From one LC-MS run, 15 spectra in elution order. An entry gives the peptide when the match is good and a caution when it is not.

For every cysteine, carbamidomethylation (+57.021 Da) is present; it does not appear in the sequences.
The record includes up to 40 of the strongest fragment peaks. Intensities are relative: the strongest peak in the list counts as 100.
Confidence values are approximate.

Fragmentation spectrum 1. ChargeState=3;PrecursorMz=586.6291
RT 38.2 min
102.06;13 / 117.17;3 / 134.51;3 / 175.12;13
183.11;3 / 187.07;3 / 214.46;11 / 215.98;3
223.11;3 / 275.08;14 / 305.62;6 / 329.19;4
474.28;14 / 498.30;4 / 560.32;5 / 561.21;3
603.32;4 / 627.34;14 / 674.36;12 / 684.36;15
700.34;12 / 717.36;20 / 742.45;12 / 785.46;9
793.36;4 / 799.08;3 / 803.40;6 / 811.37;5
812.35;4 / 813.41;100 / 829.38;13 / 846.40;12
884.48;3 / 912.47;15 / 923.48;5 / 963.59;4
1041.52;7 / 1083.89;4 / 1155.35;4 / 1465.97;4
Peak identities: y1 +R = 175.12, y3 +QK[+43.0058] = 474.28, y4 +E = 603.32, y5 +N = 717.36, y6 +E = 846.40, b4 = 498.30, b5 +E = 627.34, b6 +G = 684.36, b7 +E = 813.41, b8 +V = 912.47, b9 +E = 1041.52, y2-NH3 = 329.19, y5-NH3 = 700.34, y6-NH3 = 829.38, a8 = 884.48, internal EG = 187.07, imm E = 102.06
Possible peptides:
- VRELEGEVENEQK[+43.0058]R (90%)
Formula: C71H120N24O28
Monoisotopic mass: 1756.8704 Da
Error: -2.8 ppm
Share of listed intensity explained: 68%
Cleavages seen: 9 of 13
Residues the ladder does not order: V1-L4, Q12-K13

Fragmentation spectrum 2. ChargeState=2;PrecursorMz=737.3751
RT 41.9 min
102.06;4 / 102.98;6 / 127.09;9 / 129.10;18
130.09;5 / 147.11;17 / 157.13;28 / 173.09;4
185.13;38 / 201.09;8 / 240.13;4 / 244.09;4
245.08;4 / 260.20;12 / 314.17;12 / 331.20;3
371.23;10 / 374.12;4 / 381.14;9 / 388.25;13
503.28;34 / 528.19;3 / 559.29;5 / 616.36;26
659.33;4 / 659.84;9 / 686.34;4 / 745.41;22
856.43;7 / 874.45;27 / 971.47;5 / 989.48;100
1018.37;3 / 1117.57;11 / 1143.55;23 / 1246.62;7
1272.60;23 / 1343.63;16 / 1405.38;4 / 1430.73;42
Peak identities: -
Possible peptides: unidentified

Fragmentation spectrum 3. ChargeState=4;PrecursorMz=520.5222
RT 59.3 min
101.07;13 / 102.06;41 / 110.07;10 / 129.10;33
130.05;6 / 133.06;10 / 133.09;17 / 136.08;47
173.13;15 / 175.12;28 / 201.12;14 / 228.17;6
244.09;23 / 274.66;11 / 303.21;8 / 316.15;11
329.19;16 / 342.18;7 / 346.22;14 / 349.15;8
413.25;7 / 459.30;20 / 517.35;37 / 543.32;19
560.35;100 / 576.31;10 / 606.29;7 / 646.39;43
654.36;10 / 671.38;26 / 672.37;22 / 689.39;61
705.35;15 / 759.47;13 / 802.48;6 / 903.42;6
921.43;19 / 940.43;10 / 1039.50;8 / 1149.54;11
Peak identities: y1 +R = 175.12, y2 +K[+43.0058] = 346.22, y3 +L = 459.30, y4 +T = 560.35, y5 +E = 689.39, y6 +L = 802.48, b2 +VK = 228.17, b4 +NA = 413.25, b5 +Y = 576.31, b6 +E = 705.35, b8 +ES = 921.43, b10 +LD = 1149.54, y2-NH3 = 329.19, y4-NH3 = 543.32, y5-H2O = 671.38, y5-NH3 = 672.37, b8-H2O = 903.42, internal SL-CO = 173.13, internal SL = 201.12, internal DQ = 244.09, internal SLD = 316.15, internal NAY = 349.15, imm Q = 101.07, imm E = 102.06, imm Y = 136.08
Possible peptides:
- VKNAYEESLDQLETLK[+43.0058]R (90%)
Formula: C89H147N25O32
Monoisotopic mass: 2078.0644 Da
Error: -2.3 ppm
Share of listed intensity explained: 71%
Cleavages seen: 12 of 16
Residues the ladder does not order: V1-K2, N3-A4, E7-S8, L9-D10

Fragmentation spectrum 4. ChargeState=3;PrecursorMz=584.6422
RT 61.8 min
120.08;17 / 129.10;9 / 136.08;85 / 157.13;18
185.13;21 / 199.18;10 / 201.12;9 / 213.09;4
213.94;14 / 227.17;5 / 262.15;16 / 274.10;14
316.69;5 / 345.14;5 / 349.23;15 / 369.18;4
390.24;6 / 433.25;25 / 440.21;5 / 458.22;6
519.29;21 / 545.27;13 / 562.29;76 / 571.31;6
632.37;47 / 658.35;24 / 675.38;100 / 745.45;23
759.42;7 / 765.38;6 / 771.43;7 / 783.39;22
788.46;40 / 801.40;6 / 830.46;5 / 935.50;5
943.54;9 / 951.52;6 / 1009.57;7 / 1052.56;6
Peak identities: y2 +SR = 262.15, y3 +K[+43.0058] = 433.25, y4 +E = 562.29, y5 +L = 675.38, y6 +L = 788.46, y7 +Y = 951.52, y8 +T = 1052.56, b2 +LA = 185.13, b5 +SAD = 458.22, b6 +I = 571.31, b8 +ET = 801.40, y4-NH3 = 545.27, y5-NH3 = 658.35, y6-NH3 = 771.43, b5-H2O = 440.21, b8-H2O = 783.39, a2 = 157.13, internal LL-CO = 199.18, internal LL = 227.17, internal SAD = 274.10, internal ASAD = 345.14, imm Y = 136.08
Possible peptides:
- LASADIETYLLEK[+43.0058]SR (90%)
Formula: C76H126N20O27
Monoisotopic mass: 1750.9101 Da
Error: -3.1 ppm
Share of listed intensity explained: 71%
Cleavages seen: 10 of 14
Residues the ladder does not order: L1-A2, S3-D5, S14-R15

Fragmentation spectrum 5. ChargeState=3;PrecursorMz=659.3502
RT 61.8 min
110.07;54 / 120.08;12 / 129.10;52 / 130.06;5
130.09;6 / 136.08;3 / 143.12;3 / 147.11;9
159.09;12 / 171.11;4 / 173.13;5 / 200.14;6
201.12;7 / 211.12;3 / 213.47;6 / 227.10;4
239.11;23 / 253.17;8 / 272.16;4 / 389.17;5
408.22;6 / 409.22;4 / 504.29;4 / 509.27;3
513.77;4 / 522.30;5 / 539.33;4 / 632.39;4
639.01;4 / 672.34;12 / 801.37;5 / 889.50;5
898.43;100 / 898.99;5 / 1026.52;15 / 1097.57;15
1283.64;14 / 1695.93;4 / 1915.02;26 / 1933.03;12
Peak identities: y1 +K = 147.11, y4 +GGF = 408.22, y5 +T = 509.27, y6 +Y = 672.34, y7 +E = 801.37, y8 +P = 898.43, y9 +K = 1026.52, y9^2 = 513.77, y10 +A = 1097.57, y11 +W = 1283.64, b2 +HT = 239.11, b4 +VA = 409.22, b5 +L = 522.30, y1-H2O = 129.10, y1-NH3 = 130.09, b5-H2O = 504.29, a2 = 211.12, internal VA-CO = 143.12, internal VA = 171.11, internal TV-CO = 173.13, internal AK = 200.14, internal TV = 201.12, internal PE = 227.10, internal TVA = 272.16, imm H = 110.07, imm F = 120.08, imm Y = 136.08, imm W = 159.09
Possible peptides:
- HTVALK[+43.0058]WAKPEYTGGFK (90%)
Formula: C93H138N24O24
Monoisotopic mass: 1975.0316 Da
Error: -1.4 ppm
Share of listed intensity explained: 82%
Cleavages seen: 12 of 16
Residues the ladder does not order: H1-T2, V3-A4, G14-F16

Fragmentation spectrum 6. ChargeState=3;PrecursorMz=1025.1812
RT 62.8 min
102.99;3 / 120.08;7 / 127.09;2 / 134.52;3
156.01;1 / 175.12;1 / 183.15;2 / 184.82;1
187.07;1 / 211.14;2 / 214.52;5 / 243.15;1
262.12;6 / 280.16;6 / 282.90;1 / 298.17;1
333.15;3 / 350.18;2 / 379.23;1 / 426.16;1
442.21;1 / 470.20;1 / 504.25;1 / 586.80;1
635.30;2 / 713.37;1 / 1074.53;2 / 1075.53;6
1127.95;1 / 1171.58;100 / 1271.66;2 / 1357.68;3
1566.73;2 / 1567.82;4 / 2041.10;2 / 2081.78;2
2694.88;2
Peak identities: y1 +R = 175.12, y9 = 1074.53, y10 +P = 1171.58, y12 +SV = 1357.68, y14 +PI = 1567.82, b2 +FN = 262.12, b3 +A = 333.15, internal PI-CO = 183.15, internal EG = 187.07, internal PI = 211.14, internal PIS-H2O = 280.16, internal PIS = 298.17, imm F = 120.08
Possible peptides:
- FNAK[+42.0106]FAVELEGEQPISVPPSTNHTVYR isolated at M+1 (85%)
Formula: C139H210N36O43
Monoisotopic mass: 3071.5352 Da
Share of listed intensity explained: 74%
Cleavages seen: 7 of 26
Residues the ladder does not order: F1-N2, K4-Q13, P14-I15, S16-V17, P19-Y26

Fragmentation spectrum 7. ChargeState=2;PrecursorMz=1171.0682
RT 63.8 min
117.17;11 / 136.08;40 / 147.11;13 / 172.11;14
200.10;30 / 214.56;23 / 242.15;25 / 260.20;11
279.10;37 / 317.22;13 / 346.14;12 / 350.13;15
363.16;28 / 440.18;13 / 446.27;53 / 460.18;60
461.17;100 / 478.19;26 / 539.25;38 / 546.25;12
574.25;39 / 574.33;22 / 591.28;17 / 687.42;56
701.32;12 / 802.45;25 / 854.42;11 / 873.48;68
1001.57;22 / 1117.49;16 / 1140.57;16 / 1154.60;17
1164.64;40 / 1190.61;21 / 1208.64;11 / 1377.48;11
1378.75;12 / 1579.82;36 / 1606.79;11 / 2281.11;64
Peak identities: y1 +K = 147.11, y2 +L = 260.20, y3 +W = 446.27, y4 +Q = 574.33, y5 +L = 687.42, y6 +D = 802.45, y7 +A = 873.48, b2 +QA = 200.10, b3 +Y = 363.16, b4 +D = 478.19, b5 +L = 591.28, b3-NH3 = 346.14, b4-H2O = 460.18, b4-NH3 = 461.17, b5-NH3 = 574.25, b6-H2O = 701.32, b10-H2O = 1117.49, a2 = 172.11, internal LQ = 242.15, internal YD = 279.10, internal AYD = 350.13, imm Y = 136.08
Possible peptides:
- QAYDLQSDN[+0.9840]VYK[+42.0106]ADLQWLK (80%)
- QAYDLQSDNVYK[+42.0106]ADLQWLK isolated at M+1 (5%)

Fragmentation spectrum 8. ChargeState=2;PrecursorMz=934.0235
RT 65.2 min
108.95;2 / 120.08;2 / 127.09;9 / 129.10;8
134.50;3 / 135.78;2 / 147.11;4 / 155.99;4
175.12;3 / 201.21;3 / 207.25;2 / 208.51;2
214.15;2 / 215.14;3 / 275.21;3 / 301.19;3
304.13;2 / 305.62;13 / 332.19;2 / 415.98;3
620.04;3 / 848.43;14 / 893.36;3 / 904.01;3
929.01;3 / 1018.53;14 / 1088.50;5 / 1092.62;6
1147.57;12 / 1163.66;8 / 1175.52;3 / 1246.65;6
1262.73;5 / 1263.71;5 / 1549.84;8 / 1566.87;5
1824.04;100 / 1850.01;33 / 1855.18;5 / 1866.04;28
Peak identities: y1 +K = 147.11, b9 = 1092.62, b10 +A = 1163.66, b11 +V = 1262.73, b14 +TGE = 1549.84, y1-H2O = 129.10, parent = 1866.04, imm F = 120.08
Possible peptides:
- RVIQYFATIAVTGEK[+42.0106]K isolated at M+1 (65%)
- RVIQYFATIAVTGEKK[+42.0106] isolated at M+1 (15%)

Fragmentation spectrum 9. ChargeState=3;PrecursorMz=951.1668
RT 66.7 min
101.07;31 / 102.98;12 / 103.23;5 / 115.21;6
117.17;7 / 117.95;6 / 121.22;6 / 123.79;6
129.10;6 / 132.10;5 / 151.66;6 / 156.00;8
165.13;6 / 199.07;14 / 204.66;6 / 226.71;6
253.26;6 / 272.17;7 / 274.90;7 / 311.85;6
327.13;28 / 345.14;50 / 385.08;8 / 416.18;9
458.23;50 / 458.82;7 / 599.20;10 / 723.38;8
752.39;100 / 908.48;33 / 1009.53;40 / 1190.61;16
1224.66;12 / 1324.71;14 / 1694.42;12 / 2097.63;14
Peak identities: y6 = 752.39, y8 +GV = 908.48, y9 +T = 1009.53, y12 +TTL = 1324.71, b3 +DTQ = 345.14, b4 +L = 458.23, y1-H2O = 129.10, b2-H2O = 199.07, b3-H2O = 327.13, imm Q = 101.07
Possible peptides:
- DTQLITVDEK[+42.0106]LDITTLTGVPEEHIK isolated at M+1 (90%)
Formula: C125H208N30O45
Monoisotopic mass: 2849.4910 Da
Share of listed intensity explained: 64%
Cleavages seen: 6 of 24
Residues the ladder does not order: D1-Q3, I5-I13, T14-L16, G18-V19, P20-K25

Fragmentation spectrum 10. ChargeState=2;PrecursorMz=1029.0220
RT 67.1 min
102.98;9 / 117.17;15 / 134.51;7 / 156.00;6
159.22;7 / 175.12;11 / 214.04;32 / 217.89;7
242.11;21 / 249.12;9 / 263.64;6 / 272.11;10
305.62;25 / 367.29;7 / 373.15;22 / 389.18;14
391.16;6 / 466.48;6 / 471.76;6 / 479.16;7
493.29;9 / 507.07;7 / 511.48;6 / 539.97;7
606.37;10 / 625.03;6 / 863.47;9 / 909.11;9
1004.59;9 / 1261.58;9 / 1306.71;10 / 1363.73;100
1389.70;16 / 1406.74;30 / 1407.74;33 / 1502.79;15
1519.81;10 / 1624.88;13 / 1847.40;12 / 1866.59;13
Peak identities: y1 +R = 175.12, y3 +FK[+43.0058] = 493.29, y4 +L = 606.37, y6 +QE = 863.47, y12 = 1406.74, y13 +I = 1519.81, b4 = 391.16, y12-NH3 = 1389.70, y13-NH3 = 1502.79, b3-H2O = 272.11, b4-H2O = 373.15, y12 isotope = 1407.74
Possible peptides:
- M[+15.9949]AATFIGNSTAIQELFK[+43.0058]R (40%)

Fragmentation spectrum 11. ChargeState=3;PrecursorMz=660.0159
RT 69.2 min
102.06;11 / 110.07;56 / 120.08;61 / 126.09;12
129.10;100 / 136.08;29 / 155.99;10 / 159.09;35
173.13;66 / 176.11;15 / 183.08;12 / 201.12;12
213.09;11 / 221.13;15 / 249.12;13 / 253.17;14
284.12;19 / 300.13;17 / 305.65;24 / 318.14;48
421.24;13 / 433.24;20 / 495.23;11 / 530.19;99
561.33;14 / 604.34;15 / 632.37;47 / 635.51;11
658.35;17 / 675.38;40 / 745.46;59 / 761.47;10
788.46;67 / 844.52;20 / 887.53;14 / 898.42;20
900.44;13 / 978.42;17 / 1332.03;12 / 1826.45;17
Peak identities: y4 = 433.24, y5 +K[+43.0058] = 604.34, y6 +A = 675.38, y7 +L = 788.46, y8 +V = 887.53, b2 +FT = 249.12, b9 = 978.42, y1-H2O = 129.10, y2-NH3 = 201.12, y6-NH3 = 658.35, b3-H2O = 318.14, a2 = 221.13, internal PDA = 284.12, internal PDAMD = 530.19, imm F = 120.08
Possible peptides:
- FTSIPDAMDIVLAK[+43.0058]TNAK (40%)

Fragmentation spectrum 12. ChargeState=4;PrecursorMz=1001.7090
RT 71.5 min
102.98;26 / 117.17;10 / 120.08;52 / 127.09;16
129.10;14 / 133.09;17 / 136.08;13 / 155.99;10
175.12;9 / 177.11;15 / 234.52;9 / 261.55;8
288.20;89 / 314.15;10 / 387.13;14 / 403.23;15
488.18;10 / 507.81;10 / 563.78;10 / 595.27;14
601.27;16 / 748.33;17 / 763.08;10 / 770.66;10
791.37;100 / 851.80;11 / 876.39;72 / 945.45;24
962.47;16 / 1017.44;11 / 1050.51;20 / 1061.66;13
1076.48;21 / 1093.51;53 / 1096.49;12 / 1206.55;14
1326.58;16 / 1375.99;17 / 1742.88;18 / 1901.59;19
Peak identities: y1 +R = 175.12, y2 +I = 288.20, y3 +D = 403.23, y6 +CDI = 791.37, y7 +K[+43.0058] = 962.47, y8 +M = 1093.51, b3 +CPE = 387.13, b4 +T = 488.18, b5 +L = 601.27, b6 +F = 748.33, b7 +Q = 876.39, y7-NH3 = 945.45, y8-NH3 = 1076.48, y18-NH3^2 = 1096.49, imm F = 120.08, imm Y = 136.08
Possible peptides:
- CPETLFQPSFIGMESAGIHETTYNSIMK[+43.0058]CDIDIR (40%)

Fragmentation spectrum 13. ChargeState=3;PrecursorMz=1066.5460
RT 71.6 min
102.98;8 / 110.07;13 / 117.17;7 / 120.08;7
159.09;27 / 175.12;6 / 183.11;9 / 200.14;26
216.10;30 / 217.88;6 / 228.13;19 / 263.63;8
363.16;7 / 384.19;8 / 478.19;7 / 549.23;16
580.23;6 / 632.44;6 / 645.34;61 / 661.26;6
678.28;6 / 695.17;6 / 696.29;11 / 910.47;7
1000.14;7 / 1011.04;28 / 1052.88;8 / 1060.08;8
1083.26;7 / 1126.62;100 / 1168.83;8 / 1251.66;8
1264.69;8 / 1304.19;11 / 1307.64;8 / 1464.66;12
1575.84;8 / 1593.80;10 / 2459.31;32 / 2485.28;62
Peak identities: y1 +R = 175.12, y5 = 645.34, y10 = 1126.62, y14 = 1593.80, b2 +TN = 216.10, b3 +F = 363.16, b4 +D = 478.19, b5 +A = 549.23, b6 +F = 696.29, internal LN-CO = 200.14, internal LN = 228.13, imm H = 110.07, imm F = 120.08
Possible peptides:
- TNFDAFPDK[+42.0106]VAIQLNDTHPSLAIPELMR isolated at M+2 (85%)
Formula: C143H223N37O44S
Monoisotopic mass: 3194.6070 Da
Share of listed intensity explained: 49%
Cleavages seen: 9 of 27
Residues the ladder does not order: T1-N2, P7-L14, N15-H18, P19-I23, P24-M27

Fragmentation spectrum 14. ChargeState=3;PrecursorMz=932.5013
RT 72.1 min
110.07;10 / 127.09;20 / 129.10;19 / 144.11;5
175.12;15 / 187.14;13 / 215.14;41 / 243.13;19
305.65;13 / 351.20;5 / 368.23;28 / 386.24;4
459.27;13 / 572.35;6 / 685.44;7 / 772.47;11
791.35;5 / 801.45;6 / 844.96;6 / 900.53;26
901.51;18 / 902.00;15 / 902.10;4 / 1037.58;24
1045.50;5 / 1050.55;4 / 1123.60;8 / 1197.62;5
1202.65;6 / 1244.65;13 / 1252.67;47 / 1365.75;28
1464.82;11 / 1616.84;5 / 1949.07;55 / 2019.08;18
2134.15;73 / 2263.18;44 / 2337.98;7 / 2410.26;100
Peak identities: y1 +R = 175.12, y4 +GNI = 459.27, y5 +L = 572.35, y6 +L = 685.44, y7 +S = 772.47, y8 +Q = 900.53, y9 +H = 1037.58, y11 +SQ = 1252.67, y12 +I = 1365.75, y13 +V = 1464.82, y14^2 +H = 801.45, y15^2 +S = 844.96, y16^2 +L = 901.51, y17 +F = 1949.07, y19 +NA = 2134.15, y20 +E = 2263.18, y21 +F = 2410.26, b2 +IT = 215.14, y20-NH3^2 = 1123.60, a2 = 187.14, imm H = 110.07
Possible peptides:
- ITK[+42.0106]FENAFLSHVISQHQSLLGNIR isolated at M+1 (98%)
Formula: C126H200N36O36
Monoisotopic mass: 2793.4926 Da
Share of listed intensity explained: 74%
Cleavages seen: 18 of 23
Residues the ladder does not order: I1-T2, N6-A7, S14-Q15, G21-I23

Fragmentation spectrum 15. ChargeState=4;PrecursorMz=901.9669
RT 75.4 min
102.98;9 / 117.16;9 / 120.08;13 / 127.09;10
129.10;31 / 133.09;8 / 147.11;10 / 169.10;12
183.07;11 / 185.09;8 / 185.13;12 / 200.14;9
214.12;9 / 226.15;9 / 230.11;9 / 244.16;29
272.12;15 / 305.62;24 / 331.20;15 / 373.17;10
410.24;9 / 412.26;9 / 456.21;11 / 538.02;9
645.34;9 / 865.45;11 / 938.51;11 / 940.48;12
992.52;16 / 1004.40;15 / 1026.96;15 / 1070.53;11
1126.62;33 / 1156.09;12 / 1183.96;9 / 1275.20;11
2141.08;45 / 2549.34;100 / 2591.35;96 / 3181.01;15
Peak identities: y1 +K = 147.11, y2 +P = 244.16, y3 +S = 331.20, y8 = 992.52, y17^2 = 940.48, y19 +FN = 2141.08, y20^2 +K[+42.0106] = 1156.09, b3 +GDV = 272.12, b4 +T = 373.17, y1-H2O = 129.10, y2-H2O = 226.15, b5-H2O = 456.21, internal ALQP = 410.24, internal QVAL = 412.26, imm F = 120.08
Possible peptides:
- GDVTTQVALQPALK[+42.0106]FNGGGHIN[+0.9840]HTIFWTNLSPK (65%)
- GDVTTQVALQPALK[+42.0106]FN[+0.9840]GGGHINHTIFWTNLSPK (10%)
- GDVTTQVALQPALK[+42.0106]FNGGGHINHTIFWTNLSPK isolated at M+1 (5%)

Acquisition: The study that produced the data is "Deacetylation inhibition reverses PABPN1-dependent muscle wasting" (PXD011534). Derived from Mus musculus. Muscle protein reduced (DTT), alkylated (IAA), trypsin-digested; acetyl-lysine peptides enriched with PTMScan immunoaffinity beads, C18 cleanup; one-hour gradient on Q Exactive HF, technical duplicates. Experimental condition: genotype: PABPN1 knockdown (shRNA); extract: acetyl-lysine peptide enrichment. The peptides come from proteins digested with trypsin.